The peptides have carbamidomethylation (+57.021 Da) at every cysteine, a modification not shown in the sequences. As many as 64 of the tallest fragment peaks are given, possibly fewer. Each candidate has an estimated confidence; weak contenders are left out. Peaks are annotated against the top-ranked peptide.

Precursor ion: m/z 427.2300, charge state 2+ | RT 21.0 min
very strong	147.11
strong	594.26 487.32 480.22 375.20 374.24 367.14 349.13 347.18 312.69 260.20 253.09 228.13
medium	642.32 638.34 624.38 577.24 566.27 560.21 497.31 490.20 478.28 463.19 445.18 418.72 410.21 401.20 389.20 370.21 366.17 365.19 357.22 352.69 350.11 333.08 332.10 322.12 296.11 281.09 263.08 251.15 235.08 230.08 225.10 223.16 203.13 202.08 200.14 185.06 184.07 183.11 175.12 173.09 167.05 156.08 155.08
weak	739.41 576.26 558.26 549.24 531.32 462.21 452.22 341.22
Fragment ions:
* 147.11 = y1 +K
* 260.20 = y2 +L
* 374.24 = y3 +N
* 228.13 = b3 +GLG
* 480.22 = b5 +DH
* 594.26 = b6 +N
* 357.22 = y3-NH3
* 462.21 = b5-H2O
* 577.24 = b6-NH3
* 200.14 = a3
* 452.22 = a5
* 566.27 = a6
* 418.72 = p-NH3 2+
* 365.19 = int. HNL
* 367.14 = int. DHN
Suggested sequence: GLGDHNLK (75%); else GGLDHNLK (5%); else other (20%)

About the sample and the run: The origin of the sample is Equus caballus. Digestion enzyme: trypsin. For these spectra the fragmentation method was HCD.